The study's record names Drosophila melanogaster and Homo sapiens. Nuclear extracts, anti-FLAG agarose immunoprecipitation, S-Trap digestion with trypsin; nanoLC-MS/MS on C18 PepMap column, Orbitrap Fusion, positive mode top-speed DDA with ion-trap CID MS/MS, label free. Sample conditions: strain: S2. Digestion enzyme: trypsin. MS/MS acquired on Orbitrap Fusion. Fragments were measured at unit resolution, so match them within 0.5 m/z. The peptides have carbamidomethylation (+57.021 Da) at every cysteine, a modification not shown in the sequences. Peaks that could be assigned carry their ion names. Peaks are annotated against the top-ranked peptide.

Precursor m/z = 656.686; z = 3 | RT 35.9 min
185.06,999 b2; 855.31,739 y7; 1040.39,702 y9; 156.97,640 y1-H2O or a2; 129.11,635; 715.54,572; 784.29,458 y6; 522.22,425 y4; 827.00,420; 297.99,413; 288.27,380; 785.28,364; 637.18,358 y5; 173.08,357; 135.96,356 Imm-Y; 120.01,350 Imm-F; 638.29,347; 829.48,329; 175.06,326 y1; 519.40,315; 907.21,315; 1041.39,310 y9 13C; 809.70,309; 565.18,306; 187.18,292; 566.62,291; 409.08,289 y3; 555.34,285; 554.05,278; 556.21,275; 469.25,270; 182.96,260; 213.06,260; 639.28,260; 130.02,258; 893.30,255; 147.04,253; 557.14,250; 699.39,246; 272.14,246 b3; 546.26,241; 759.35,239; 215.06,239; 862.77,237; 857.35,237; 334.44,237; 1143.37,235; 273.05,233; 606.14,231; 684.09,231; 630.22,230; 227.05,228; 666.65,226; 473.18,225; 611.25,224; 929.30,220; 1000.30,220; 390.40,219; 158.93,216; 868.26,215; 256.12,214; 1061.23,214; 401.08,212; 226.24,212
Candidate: LASDITLTIGQAFDLAYR (prob. 99%)
Elemental formula: C89H142N22O28
Monoisotopic mass: 1967.0364 Da
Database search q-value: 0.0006
Protein: PTB domain-containing adapter protein ced-6 (ced-6, Q7JUY7)
Organism: Drosophila melanogaster
Measured neutral mass: 1967.036 Da